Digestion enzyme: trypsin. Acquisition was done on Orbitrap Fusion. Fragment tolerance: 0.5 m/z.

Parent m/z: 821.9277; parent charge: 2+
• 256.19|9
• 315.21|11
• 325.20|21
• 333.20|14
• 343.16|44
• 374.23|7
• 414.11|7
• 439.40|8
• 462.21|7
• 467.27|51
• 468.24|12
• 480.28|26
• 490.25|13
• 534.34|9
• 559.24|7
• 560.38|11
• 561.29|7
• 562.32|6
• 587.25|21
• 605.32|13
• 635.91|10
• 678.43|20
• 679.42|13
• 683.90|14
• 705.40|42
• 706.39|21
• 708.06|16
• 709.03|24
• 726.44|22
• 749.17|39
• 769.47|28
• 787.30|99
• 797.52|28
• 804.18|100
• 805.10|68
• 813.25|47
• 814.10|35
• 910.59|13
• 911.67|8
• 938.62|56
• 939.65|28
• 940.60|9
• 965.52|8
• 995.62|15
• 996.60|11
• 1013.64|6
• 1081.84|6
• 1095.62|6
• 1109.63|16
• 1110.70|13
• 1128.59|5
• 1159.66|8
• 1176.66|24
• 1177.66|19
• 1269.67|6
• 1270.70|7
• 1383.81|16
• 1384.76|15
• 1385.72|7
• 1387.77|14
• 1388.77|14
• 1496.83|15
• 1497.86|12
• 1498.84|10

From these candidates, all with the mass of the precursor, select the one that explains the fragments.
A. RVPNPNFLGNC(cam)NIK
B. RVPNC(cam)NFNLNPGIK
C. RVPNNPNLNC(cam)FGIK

It is A, RVPNPNFLGNC(cam)NIK. Count of matched b and y ions: 16 for A, 8 for B and 9 for C.

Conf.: 99%
Annotated peaks:
b2+	256.19
a3+	325.20
y3+	374.23
a4+	439.40
b4+	467.27
b4+ 13C	468.24
y4+	534.34
b6+	678.43
y6+	705.40
y6+ 13C	706.39
b13++	749.17
a7+	797.52
parent-H2O++	813.25
a8+	910.59
b8+	938.62
b8+ 13C	939.65
y8+	965.52
b9+	995.62
b9+ 13C	996.60
b10+	1109.63
b10+ 13C	1110.70
y10-NH3+	1159.66
y10+	1176.66
y10+ 13C	1177.66
b11+	1269.67
b12+	1383.81
b12+ 13C	1384.76
y12+	1387.77
y12+ 13C	1388.77
b13+	1496.83
b13+ 13C	1497.86